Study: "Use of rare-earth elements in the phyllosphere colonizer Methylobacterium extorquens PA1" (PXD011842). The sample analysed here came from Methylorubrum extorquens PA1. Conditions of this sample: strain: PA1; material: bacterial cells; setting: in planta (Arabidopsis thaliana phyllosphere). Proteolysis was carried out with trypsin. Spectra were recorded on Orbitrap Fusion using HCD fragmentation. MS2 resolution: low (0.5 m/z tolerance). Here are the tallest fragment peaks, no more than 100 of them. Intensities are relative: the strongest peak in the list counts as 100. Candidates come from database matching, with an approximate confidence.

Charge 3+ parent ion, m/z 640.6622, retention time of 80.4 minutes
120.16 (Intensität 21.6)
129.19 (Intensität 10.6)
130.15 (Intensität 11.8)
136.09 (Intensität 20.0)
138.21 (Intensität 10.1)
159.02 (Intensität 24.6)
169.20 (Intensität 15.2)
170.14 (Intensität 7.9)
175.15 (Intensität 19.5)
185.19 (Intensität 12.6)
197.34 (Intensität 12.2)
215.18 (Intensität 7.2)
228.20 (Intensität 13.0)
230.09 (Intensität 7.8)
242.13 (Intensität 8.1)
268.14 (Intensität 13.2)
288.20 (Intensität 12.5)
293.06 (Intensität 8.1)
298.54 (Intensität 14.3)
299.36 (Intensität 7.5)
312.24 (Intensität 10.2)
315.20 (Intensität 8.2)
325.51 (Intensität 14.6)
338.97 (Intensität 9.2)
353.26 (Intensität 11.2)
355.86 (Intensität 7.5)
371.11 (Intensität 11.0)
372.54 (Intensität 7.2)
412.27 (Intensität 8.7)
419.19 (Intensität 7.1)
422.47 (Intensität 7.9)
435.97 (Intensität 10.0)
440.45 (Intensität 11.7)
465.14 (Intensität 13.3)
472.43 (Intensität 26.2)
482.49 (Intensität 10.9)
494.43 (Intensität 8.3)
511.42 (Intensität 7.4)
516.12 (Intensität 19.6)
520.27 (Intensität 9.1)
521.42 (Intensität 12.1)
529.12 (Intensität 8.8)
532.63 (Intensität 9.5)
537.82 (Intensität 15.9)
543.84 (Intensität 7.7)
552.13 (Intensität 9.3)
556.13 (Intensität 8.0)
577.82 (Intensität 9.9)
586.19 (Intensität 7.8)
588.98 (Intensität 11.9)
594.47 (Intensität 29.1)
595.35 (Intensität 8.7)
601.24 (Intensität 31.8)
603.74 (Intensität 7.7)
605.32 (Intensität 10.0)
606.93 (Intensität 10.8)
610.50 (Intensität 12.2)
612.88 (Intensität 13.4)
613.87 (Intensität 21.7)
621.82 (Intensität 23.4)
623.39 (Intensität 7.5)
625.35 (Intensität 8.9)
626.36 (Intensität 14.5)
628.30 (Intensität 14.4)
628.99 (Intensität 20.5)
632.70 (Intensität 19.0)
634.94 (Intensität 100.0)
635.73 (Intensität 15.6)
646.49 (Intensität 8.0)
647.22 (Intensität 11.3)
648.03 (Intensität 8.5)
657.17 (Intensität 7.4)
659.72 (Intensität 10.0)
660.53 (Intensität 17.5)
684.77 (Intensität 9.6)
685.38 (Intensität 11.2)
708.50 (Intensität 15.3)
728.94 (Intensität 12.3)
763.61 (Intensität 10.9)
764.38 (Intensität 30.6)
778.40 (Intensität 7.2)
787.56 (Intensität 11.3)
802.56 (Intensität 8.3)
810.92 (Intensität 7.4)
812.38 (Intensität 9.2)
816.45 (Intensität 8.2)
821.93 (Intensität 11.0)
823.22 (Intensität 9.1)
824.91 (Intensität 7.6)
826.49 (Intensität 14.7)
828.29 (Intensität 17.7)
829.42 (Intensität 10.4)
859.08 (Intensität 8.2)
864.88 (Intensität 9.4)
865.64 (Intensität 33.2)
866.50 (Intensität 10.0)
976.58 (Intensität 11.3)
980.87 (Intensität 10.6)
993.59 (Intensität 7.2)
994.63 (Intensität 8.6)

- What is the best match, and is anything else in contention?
  ELQSDSPAVQTYEALLR (prob. 99%)

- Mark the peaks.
  634.94,precursor-H2O+++
865.64,y7+
601.24,y5+
764.38,y6+
472.43,y4+
136.09,imm(Y)
175.15,y1+
828.29,b8+
288.20,y2+
353.26,b3-H2O+
371.11,b3+
829.42,b8+ isotope
866.50,y7+ isotope
556.13,b5-NH3+
215.18,a2+
993.59,y8+

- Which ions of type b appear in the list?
  b3 and b8.

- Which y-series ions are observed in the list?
  y1, y2, y4, y5, y6, y7 and y8.

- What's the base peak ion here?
  m/z 634.94 is assigned as precursor-H2O+++, that is, the whole peptide after loss of water.

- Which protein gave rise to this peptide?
  Uncharacterized protein (KEC54_21725, A0AAX3WBR9), residues 49 to 65 (not unique: other genes encoding it, 1).